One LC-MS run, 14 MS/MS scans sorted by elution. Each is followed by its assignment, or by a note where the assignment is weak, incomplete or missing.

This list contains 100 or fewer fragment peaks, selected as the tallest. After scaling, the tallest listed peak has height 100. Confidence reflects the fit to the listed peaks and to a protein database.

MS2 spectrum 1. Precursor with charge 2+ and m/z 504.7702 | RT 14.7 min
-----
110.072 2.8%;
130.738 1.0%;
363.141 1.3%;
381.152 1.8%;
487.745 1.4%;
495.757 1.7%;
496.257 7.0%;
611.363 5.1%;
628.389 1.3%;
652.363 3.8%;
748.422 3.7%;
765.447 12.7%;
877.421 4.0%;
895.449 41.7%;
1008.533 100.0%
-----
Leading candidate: NEHPSRRI
Assignment confidence: probable, 90%
Next best: -
Elemental formula: C41H69N17O13
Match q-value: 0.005
Source protein: LIX1-like protein (LIX1L, Q8IVB5)
Organism: Homo sapiens
Labelled peaks: 110.072 imm(H), 363.141 b3-H2O, 381.152 b3, 495.757 parent-H2O 2+, 496.257 parent-NH3 2+, 611.363 y5-NH3, 628.389 y5, 748.422 y6-NH3, 765.447 y6, 1008.533 parent

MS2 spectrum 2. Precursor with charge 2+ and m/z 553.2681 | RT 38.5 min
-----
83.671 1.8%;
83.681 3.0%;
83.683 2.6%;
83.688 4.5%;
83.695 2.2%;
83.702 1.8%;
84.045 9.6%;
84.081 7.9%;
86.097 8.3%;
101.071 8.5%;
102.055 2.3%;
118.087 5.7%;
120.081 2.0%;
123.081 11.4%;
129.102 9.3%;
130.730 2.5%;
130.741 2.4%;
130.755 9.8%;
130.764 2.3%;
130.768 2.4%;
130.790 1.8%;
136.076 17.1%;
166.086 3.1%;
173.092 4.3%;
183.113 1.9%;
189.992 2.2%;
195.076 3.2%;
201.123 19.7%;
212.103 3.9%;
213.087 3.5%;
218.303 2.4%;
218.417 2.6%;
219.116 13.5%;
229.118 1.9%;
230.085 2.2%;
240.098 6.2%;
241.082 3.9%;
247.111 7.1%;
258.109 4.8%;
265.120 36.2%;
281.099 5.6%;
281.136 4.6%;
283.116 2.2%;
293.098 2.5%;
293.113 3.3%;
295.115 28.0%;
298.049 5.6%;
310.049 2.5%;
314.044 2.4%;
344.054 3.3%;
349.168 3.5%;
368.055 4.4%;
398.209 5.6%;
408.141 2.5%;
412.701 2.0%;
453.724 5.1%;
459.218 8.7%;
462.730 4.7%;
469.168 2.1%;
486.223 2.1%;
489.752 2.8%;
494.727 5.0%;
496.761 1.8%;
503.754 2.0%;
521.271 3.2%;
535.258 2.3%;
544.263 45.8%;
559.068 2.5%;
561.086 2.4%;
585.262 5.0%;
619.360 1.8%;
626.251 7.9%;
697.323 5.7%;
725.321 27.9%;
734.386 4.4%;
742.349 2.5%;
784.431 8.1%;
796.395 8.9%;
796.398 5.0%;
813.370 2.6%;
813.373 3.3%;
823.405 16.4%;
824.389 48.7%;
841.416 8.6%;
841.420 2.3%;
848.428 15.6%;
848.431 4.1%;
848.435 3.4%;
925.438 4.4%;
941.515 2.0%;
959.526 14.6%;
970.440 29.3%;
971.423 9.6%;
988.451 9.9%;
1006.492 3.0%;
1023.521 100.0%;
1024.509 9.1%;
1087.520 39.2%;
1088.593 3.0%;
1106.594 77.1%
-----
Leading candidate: QENDRVVM[Oxidation]V
Assignment confidence: secure, 99%
Next best: -
Elemental formula: C44H76N14O17S
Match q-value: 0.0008
Source protein: Tight junction protein 2 (TJP2, Q9UDY2)
Organism: Homo sapiens
Labelled peaks: 84.045 imm(E-H2O), 101.071 a1, 102.055 imm(E), 118.087 y1, 201.123 y2-CH4SO, 240.098 b2-H2O, 241.082 b2-NH3, 247.111 y2-H2O, 258.109 b2, 265.120 y2, 412.701 b7-NH3 2+, 469.168 b4-H2O, 494.727 b8 2+, 521.271 parent-CH4SO 2+, 544.263 parent-H2O 2+, 619.360 y5, 626.251 b5-NH3, 725.321 b6-NH3, 734.386 y6, 742.349 b6, 784.431 y7-CH4SO, 823.405 b7-H2O, 824.389 b7-NH3, 841.416 b7, 848.428 y7, 970.440 b8-H2O, 971.423 b8-NH3, 988.451 b8

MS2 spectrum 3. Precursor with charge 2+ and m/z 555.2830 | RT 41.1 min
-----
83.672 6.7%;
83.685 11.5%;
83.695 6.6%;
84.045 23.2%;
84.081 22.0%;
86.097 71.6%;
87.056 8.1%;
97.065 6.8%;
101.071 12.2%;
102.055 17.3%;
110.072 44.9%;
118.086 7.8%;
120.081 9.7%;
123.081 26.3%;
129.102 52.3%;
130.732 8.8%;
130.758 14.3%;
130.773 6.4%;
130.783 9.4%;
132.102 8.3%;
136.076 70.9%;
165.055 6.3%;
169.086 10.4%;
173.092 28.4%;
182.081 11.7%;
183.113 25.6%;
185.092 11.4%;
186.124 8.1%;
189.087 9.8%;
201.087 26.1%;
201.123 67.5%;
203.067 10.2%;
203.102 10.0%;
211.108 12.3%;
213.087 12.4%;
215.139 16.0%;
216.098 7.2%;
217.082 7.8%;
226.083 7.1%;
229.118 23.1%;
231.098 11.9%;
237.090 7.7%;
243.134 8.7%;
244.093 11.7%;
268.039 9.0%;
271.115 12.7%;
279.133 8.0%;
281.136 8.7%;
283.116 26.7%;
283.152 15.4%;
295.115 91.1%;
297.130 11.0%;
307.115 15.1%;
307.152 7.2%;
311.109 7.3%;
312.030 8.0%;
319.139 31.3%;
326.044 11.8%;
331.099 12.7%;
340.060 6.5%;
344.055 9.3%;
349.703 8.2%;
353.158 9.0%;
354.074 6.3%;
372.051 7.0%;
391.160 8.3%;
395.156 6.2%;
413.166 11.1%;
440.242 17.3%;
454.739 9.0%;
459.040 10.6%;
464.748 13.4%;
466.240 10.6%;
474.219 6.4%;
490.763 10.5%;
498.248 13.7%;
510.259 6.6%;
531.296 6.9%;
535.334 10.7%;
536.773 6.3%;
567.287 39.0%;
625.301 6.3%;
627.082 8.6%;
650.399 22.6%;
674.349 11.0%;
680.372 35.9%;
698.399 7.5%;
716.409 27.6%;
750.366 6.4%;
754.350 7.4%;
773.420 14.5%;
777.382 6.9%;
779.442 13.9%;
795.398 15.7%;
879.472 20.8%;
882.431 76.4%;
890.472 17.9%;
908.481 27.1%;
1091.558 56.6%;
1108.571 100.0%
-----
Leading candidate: ETYGKIVHY
Assignment confidence: probable, 95%
Next best: -
Elemental formula: C52H76N12O15
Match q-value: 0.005
Source protein: Myotonin-protein kinase (DMPK, Q09013)
Organism: Homo sapiens
Labelled peaks: 84.045 imm(E-H2O), 84.081 imm(K-NH3), 86.097 imm(L/I), 102.055 a1, 110.072 imm(H), 136.076 imm(Y), 182.081 y1, 203.102 a2, 213.087 b2-H2O, 231.098 b2, 281.136 b5-H2O 2+, 319.139 y2, 440.242 y7 2+, 464.748 b8 2+, 490.763 y8 2+, 531.296 y4, 674.349 b6-H2O, 716.409 y6, 773.420 b7-H2O, 879.472 y7
Looks chimeric with: EVSDLTRQY [z=2] - 229.118 b2, 466.240 y3, 567.287 y4, 680.372 y5, 795.398 y6, 882.431 y7

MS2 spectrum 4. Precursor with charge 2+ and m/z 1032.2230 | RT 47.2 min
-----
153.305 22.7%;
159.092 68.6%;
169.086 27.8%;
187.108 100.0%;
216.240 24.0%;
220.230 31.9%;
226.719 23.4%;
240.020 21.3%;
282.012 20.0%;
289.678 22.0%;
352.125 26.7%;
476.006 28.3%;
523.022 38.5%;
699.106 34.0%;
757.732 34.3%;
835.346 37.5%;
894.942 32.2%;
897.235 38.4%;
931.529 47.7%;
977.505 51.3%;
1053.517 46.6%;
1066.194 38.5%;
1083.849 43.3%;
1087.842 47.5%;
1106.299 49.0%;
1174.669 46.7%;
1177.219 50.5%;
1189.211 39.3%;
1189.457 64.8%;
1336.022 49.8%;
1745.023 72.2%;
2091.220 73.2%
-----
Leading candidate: no confident match

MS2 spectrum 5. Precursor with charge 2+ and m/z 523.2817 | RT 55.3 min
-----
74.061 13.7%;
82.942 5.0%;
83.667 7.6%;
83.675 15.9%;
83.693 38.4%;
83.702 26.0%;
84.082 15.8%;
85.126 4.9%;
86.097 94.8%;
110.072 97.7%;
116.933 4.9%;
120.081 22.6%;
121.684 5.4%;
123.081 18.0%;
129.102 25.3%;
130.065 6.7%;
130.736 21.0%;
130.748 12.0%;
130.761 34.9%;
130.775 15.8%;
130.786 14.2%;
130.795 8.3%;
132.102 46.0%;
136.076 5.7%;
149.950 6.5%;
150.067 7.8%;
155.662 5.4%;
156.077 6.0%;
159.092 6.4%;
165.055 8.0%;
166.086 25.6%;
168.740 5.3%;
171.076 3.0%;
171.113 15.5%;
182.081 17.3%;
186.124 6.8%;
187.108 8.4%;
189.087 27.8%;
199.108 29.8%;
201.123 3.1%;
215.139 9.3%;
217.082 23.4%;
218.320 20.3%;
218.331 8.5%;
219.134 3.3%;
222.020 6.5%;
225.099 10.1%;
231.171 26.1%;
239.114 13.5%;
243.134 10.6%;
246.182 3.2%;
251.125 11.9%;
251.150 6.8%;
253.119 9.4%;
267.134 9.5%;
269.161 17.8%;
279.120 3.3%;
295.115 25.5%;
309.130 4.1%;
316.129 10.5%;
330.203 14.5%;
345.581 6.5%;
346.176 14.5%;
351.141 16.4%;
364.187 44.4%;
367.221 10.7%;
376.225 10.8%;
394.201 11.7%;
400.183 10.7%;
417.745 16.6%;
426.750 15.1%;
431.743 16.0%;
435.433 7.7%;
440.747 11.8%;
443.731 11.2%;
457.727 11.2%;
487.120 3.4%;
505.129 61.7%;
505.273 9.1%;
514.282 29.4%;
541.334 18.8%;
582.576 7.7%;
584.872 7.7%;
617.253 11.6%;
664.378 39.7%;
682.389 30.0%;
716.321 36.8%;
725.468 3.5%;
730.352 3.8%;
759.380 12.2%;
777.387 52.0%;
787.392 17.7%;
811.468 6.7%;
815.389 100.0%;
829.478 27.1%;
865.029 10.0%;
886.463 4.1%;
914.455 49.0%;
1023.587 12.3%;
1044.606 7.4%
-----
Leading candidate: SEEDRVVVI
Assignment confidence: favoured, 75%
Next best: none of these, outside chance, 25%
Labelled peaks: 86.097 imm(L/I), 132.102 y1, 189.087 a2, 217.082 b2, 231.171 y2, 309.130 b5 2+, 617.253 b5, 716.321 b6, 787.392 a7, 811.468 y7-H2O, 815.389 b7, 829.478 y7, 886.463 a8, 914.455 b8

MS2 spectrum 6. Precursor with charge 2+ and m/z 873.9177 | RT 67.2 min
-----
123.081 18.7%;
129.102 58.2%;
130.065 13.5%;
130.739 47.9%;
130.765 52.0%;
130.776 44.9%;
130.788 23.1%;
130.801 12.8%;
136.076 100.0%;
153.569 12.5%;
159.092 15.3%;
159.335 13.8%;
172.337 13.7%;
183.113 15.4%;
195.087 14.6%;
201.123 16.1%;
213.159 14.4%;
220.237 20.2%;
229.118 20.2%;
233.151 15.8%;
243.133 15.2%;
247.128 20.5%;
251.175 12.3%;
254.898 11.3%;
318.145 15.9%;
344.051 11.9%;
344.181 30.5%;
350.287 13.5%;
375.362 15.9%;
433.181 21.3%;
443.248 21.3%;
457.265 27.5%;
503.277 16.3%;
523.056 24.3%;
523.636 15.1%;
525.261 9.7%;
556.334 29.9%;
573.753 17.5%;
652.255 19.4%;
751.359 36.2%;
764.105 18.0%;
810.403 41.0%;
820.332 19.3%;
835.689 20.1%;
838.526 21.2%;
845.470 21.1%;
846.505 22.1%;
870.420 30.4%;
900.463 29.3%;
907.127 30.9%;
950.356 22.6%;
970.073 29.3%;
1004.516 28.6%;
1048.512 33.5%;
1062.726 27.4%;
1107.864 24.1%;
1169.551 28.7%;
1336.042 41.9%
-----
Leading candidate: unidentified

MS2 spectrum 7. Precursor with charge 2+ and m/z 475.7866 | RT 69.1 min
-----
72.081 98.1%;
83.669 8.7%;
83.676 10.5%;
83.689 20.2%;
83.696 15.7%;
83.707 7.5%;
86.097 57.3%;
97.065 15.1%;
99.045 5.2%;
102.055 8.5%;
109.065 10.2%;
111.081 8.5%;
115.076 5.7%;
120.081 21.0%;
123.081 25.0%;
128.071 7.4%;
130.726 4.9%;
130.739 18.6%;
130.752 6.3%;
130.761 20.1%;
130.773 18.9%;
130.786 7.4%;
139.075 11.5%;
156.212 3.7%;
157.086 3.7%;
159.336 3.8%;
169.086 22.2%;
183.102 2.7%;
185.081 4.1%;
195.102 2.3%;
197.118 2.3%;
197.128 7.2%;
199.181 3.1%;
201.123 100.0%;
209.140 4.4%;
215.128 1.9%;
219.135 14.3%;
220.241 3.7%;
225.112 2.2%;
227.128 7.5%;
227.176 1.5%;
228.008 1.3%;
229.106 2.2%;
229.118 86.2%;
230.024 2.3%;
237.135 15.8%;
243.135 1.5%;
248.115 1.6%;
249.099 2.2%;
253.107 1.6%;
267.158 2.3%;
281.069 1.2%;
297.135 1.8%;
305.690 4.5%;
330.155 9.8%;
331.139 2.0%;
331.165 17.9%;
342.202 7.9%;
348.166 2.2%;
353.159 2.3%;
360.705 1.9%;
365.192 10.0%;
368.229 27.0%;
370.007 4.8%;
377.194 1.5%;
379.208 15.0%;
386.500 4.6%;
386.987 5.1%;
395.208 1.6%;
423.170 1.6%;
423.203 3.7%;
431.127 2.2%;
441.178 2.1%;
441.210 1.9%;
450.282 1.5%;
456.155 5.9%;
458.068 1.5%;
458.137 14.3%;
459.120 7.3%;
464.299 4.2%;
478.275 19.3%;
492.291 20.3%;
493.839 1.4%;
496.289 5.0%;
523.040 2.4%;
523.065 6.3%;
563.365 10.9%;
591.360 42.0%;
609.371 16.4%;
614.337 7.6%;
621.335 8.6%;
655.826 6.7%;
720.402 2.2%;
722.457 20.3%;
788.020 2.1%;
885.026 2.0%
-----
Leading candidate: VEILQHVI
Assignment confidence: secure, 98%
Next best: -
Elemental formula: C44H75N11O12
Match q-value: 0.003
Labelled peaks: 72.081 imm(V), 86.097 imm(L/I), 102.055 imm(E), 201.123 a2, 229.118 b2, 342.202 b3, 360.705 b6 2+, 365.192 QHV internal, 368.229 y3, 379.208 LQH internal, 478.275 y4-H2O, 492.291 ILQH internal, 496.289 y4, 609.371 y5, 720.402 b6, 722.457 y6

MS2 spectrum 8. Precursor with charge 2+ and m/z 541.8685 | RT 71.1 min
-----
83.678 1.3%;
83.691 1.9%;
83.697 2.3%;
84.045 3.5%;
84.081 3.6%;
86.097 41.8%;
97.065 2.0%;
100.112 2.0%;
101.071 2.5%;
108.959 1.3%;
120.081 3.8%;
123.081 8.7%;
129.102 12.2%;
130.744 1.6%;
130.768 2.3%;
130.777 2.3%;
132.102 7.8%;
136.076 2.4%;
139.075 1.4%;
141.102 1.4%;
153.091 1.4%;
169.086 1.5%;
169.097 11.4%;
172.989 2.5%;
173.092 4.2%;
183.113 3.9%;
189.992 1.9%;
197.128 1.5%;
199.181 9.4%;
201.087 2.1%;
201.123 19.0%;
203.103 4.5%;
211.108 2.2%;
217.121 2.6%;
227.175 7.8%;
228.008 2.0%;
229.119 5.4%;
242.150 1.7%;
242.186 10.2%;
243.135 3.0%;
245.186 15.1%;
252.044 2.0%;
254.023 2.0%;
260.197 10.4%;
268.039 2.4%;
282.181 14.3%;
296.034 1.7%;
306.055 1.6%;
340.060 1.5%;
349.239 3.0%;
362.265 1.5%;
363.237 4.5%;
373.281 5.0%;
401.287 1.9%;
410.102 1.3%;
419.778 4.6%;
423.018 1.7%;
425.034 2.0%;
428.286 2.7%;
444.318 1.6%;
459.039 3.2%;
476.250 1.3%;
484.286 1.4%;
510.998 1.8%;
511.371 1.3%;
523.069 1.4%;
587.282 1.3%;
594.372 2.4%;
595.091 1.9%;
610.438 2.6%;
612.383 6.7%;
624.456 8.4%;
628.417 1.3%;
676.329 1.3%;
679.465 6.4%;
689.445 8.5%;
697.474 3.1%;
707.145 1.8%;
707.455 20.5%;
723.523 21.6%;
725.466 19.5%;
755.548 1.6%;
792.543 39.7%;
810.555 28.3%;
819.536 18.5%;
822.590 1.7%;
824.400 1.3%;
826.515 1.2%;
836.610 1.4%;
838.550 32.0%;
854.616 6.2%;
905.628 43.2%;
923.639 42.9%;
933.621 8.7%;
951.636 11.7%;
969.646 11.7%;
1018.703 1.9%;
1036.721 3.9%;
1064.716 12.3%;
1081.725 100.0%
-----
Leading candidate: EVVRKILLL
Assignment confidence: probable, 95%
Next best: -
Elemental formula: C51H95N13O12
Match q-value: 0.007
Source protein: Unconventional myosin-IXb (MYO9B, Q13459)
Organism: Homo sapiens
Labelled peaks: 84.045 imm(E-H2O), 84.081 imm(K-NH3), 86.097 imm(L/I), 132.102 y1, 201.123 a2, 211.108 b2-H2O, 227.175 y2-H2O, 229.119 b2, 245.186 y2, 363.237 b6 2+, 419.778 b7 2+, 484.286 b4, 511.371 RKIL internal, 594.372 b5-H2O, 612.383 b5, 697.474 a6, 707.455 b6-H2O, 725.466 b6, 755.548 y6, 810.555 a7, 838.550 b7, 854.616 y7, 923.639 a8, 933.621 b8-H2O, 951.636 b8

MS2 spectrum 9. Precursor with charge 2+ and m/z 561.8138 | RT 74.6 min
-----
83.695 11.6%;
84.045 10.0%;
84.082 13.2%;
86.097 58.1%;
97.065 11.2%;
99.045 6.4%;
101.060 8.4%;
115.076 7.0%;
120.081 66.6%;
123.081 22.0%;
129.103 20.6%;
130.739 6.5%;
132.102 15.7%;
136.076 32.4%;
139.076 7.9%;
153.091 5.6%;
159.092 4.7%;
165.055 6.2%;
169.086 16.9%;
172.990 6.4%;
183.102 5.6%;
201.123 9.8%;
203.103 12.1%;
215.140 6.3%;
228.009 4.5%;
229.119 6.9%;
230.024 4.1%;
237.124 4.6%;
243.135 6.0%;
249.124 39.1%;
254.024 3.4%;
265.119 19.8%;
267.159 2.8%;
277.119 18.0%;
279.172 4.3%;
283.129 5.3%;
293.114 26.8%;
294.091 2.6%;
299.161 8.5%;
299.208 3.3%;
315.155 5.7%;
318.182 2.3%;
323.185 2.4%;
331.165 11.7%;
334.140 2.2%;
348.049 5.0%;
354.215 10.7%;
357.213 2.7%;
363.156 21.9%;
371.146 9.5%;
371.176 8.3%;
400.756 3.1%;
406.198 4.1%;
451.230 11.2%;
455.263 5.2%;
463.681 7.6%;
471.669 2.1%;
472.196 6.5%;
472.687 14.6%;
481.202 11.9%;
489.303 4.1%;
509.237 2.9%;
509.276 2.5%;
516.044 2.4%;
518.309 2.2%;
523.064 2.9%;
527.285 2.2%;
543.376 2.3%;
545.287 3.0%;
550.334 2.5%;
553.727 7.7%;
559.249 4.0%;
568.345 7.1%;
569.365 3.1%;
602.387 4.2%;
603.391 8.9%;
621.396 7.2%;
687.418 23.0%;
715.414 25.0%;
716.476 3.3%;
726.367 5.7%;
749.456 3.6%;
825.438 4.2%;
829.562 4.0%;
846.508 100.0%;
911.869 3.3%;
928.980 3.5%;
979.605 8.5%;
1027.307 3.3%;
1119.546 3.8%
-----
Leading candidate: FEPQKTLFI
Assignment confidence: favoured, 80%
Next best: none of these, outside chance, 20%
Labelled peaks: 84.045 imm(E-H2O), 84.082 imm(K-NH3), 86.097 imm(L/I), 120.081 imm(F), 132.102 y1, 249.124 a2, 277.119 b2, 279.172 y2, 354.215 PQK internal, 455.263 PQKT internal, 568.345 PQKTL internal, 603.391 y5-H2O, 621.396 y5, 715.414 PQKTLF internal, 749.456 y6, 846.508 y7

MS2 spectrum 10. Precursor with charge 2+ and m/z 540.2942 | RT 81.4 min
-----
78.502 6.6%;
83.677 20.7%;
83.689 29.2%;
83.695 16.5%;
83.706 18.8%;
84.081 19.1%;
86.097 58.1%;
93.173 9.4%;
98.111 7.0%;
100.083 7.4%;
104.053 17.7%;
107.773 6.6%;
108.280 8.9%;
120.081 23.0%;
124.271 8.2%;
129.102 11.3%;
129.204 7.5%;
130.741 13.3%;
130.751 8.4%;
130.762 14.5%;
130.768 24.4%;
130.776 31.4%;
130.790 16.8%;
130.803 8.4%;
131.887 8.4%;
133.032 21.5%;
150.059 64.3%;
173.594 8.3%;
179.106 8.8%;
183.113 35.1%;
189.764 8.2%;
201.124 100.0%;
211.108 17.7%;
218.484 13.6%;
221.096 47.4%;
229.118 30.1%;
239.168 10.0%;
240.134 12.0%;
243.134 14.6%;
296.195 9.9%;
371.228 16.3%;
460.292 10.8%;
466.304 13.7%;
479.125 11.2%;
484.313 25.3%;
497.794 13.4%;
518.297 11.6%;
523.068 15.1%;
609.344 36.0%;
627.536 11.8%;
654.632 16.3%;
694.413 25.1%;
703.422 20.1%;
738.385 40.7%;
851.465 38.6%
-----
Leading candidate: EVIEKLFAM
Assignment confidence: secure, 99%
Next best: -
Elemental formula: C50H82N10O14S
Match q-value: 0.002
Source protein: Endothelial PAS domain-containing protein 1 (EPAS1, Q99814)
Organism: Homo sapiens
Labelled peaks: 84.081 imm(K-NH3), 86.097 imm(L/I), 104.053 imm(M), 120.081 imm(F), 150.059 y1, 201.124 a2, 211.108 b2-H2O, 221.096 y2, 229.118 b2, 243.134 IE internal, 371.228 IEK internal, 460.292 KLFA internal, 484.313 IEKL internal, 518.297 EKLF internal, 609.344 y5, 694.413 b6-H2O, 738.385 y6, 851.465 y7

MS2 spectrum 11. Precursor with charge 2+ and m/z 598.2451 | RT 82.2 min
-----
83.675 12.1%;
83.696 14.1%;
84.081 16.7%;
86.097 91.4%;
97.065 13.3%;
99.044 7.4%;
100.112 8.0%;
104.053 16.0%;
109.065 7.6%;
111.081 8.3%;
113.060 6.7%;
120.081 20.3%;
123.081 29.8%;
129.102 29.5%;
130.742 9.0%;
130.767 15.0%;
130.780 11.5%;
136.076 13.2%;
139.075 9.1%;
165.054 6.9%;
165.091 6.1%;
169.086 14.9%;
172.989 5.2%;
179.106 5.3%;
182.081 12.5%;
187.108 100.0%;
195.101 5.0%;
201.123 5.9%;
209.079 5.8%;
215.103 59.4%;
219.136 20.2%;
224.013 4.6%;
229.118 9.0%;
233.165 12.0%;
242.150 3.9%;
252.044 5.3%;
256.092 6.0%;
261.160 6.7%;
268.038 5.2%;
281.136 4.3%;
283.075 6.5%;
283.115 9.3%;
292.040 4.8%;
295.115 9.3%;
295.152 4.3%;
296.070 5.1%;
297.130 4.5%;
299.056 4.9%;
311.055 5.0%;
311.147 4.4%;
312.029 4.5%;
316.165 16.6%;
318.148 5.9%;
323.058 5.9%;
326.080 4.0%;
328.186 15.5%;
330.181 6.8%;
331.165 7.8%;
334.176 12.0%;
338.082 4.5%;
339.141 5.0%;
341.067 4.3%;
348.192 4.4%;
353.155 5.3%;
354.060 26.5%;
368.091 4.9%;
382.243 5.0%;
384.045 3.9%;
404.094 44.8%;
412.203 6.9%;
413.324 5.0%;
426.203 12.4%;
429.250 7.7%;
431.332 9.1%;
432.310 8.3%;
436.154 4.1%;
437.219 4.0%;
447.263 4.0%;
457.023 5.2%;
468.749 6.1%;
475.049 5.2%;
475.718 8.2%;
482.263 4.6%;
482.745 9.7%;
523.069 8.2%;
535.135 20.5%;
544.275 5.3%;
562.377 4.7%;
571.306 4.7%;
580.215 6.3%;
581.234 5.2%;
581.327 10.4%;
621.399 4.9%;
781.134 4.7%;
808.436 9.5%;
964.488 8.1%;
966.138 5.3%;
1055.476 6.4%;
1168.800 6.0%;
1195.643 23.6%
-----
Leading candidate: no peptide assigned

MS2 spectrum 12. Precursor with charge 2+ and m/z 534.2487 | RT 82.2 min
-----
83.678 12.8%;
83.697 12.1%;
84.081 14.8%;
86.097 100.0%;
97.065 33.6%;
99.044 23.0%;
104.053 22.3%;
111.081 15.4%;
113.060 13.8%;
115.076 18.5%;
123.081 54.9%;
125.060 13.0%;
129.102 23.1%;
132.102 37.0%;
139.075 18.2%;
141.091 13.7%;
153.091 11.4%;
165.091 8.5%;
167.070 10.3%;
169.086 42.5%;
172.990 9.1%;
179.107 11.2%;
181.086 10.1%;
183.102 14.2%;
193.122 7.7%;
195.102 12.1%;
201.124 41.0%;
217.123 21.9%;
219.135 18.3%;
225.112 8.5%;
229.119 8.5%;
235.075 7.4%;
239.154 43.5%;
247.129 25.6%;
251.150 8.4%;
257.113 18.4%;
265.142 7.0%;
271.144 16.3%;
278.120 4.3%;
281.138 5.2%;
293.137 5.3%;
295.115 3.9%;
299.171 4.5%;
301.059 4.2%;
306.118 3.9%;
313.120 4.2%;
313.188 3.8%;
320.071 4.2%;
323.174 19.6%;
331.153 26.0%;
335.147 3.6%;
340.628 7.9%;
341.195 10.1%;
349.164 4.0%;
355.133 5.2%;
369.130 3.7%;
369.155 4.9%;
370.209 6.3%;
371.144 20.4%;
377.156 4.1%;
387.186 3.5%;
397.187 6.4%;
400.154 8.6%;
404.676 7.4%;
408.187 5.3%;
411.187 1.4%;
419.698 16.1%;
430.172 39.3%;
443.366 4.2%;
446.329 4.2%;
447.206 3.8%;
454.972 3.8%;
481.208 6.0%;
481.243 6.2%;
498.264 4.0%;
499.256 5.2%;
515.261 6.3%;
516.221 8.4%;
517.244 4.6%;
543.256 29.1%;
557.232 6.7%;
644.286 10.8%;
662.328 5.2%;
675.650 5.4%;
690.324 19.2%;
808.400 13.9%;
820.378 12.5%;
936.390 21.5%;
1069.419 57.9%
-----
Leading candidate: YEHLFMDI
Assignment confidence: probable, 85%
Next best: none of these, outside chance, 15%
Elemental formula: C50H70N10O14S
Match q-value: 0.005
Source protein: E3 ubiquitin-protein ligase RNF213 (RNF213, Q63HN8)
Organism: Homo sapiens
Labelled peaks: 86.097 imm(L/I), 104.053 imm(M), 132.102 y1, 229.119 y2-H2O, 247.129 y2, 411.187 b6 2+, 430.172 b3, 515.261 a4, 543.256 b4, 662.328 a5, 690.324 b5, 936.390 b7

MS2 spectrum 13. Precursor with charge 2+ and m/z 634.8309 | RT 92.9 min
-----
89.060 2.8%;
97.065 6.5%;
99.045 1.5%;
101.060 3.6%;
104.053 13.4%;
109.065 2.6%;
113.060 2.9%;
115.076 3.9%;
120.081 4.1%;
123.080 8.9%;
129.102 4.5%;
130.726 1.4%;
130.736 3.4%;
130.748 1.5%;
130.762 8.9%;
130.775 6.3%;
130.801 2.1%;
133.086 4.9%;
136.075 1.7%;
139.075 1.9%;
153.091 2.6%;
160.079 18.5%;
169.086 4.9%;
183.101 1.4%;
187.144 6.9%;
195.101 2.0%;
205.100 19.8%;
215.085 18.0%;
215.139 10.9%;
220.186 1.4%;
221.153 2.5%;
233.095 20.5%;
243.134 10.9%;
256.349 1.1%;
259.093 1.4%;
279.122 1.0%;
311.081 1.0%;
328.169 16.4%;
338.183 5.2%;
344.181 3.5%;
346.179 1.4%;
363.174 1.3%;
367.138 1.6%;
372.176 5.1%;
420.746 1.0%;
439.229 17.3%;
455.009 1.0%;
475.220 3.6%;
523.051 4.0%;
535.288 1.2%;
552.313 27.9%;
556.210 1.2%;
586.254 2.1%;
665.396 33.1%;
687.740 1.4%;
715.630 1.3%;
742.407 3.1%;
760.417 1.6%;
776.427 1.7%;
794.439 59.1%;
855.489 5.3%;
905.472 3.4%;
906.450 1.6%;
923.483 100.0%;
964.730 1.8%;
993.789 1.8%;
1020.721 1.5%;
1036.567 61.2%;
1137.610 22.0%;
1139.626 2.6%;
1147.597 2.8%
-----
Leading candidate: MTIEELLTRY
Assignment confidence: secure, 99%
Next best: -
Elemental formula: C56H93N13O18S
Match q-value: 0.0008
Source protein: Protein phosphatase 1G (PPM1G, O15355)
Organism: Homo sapiens
Labelled peaks: 104.053 imm(M), 136.075 imm(Y), 187.144 TI-CO internal, 205.100 a2, 215.085 b2-H2O, 215.139 TI internal, 233.095 b2, 243.134 IE internal, 259.093 EE internal, 328.169 b3-H2O, 338.183 y2, 344.181 TIE internal, 346.179 b3, 372.176 IEE internal, 439.229 y3, 475.220 b4, 535.288 y4-NH3, 552.313 y4, 586.254 b5-H2O, 665.396 y5, 776.427 y6-H2O, 794.439 y6, 905.472 y7-H2O, 906.450 y7-NH3, 923.483 y7, 1036.567 y8, 1137.610 y9

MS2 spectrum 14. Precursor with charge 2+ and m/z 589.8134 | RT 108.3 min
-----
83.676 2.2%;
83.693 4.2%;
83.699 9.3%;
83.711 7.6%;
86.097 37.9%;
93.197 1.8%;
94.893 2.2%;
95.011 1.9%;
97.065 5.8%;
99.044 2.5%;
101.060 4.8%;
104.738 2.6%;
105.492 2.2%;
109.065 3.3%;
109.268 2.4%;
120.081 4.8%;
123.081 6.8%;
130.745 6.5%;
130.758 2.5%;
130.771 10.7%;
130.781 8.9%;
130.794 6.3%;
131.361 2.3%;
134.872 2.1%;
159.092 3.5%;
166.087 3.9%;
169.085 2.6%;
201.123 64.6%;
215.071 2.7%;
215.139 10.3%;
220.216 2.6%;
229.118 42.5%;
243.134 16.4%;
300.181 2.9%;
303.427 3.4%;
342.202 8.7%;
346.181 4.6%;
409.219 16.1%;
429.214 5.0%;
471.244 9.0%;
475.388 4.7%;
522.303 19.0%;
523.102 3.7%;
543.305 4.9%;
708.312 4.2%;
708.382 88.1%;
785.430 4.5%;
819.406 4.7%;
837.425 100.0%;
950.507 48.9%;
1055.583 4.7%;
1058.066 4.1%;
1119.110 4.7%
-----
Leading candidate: DIIEWLSRF
Assignment confidence: secure, 99%
Next best: -
Elemental formula: C56H83N13O15
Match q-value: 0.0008
Source protein: Protein NYNRIN (NYNRIN, Q9P2P1)
Organism: Homo sapiens
Labelled peaks: 86.097 imm(L/I), 120.081 imm(F), 159.092 imm(W), 166.087 y1, 201.123 a2, 215.139 IE-CO internal, 229.118 b2, 243.134 IE internal, 342.202 b3, 346.181 y5-NH3 2+, 409.219 y3, 429.214 IEW internal, 471.244 b4, 522.303 y4, 543.305 WLSR internal, 708.382 y5, 837.425 y6, 950.507 y7

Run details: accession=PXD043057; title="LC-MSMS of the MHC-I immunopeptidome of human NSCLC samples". Sample: Homo sapiens. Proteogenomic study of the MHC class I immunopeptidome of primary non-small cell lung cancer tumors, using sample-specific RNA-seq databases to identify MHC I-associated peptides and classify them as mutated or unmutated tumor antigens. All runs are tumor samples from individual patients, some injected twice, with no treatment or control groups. Experimental condition: material: lung tumor tissue; clinical group: non-small cell lung carcinoma; extract: MHC class I immunoprecipitation (W6/32), eluted peptides. The samples were not digested with a protease. Mass spectrometer used: orbitrap.